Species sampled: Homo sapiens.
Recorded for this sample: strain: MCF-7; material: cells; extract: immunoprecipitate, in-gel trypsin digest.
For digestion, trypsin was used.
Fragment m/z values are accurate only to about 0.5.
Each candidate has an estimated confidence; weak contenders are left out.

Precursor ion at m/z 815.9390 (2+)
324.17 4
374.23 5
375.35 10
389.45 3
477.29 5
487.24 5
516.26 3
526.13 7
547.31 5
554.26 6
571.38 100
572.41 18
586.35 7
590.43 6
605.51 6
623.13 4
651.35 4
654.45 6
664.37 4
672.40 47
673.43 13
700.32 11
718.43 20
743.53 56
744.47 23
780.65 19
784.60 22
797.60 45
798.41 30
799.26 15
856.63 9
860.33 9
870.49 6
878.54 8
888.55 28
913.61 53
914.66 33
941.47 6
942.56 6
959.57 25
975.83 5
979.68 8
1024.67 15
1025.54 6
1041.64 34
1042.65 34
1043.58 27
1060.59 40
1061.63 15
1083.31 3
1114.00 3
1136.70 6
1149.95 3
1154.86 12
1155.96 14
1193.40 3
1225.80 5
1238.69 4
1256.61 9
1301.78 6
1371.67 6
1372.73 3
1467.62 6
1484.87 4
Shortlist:
1. ISEM(ox)IQGLATPVDLK (0.99)
Bond coverage: 11 of 14
From protein: Integrator complex subunit 7 (INTS7, Q9NVH2)
Location: 180-194
Protein's organism: Homo sapiens
Observed mass: 1629.863 Da
Peak assignments: 375.35: y3; 571.38: y5; 672.40: y6; 743.53: y7; 856.63: y8; 913.61: y9; 1041.64: y10; 1154.86: y11; 1301.78: y12; 651.35: y12^2; 477.29: b4; 590.43: b5; 718.43: b6; 888.55: b8; 959.57: b9; 1060.59: b10; 1256.61: b12; 1371.67: b13; 1484.87: b14; 654.45: y6-H2O; 1024.67: y10-NH3; 1136.70: y11-H2O; 700.32: b6-H2O; 870.49: b8-H2O; 941.47: b9-H2O; 1042.65: b10-H2O; 1238.69: b12-H2O; 673.43: y6+i; 744.47: y7+i; 914.66: y9+i; 1025.54: y10-NH3+i; 1061.63: b10+i; 1372.73: b13+i